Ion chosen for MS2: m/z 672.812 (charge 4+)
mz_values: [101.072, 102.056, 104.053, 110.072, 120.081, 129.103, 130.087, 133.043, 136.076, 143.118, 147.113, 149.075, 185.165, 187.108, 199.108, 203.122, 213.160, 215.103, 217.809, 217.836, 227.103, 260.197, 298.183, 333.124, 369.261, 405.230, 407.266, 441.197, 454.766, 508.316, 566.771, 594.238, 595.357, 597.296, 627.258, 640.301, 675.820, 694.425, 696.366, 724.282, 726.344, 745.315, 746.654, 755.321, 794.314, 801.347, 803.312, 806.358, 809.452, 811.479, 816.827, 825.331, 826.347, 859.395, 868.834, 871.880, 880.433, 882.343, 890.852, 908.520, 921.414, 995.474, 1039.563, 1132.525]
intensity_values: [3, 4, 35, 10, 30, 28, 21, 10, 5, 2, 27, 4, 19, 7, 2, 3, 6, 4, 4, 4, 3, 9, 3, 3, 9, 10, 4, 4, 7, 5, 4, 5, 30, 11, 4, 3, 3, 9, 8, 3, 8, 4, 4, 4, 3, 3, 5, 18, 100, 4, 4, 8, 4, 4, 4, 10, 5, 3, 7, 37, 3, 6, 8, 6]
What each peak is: no ion series assigned
Assignment: unidentified
Neutral mass: 2687.219 Da

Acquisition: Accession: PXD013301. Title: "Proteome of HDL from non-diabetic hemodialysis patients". The specimen is from Homo sapiens. Conditions of this sample: material: HDL from plasma; clinical group: hemodialysis, non-diabetic. Digestion of the proteins employed trypsin. The experiment used Q Exactive as its mass spectrometer.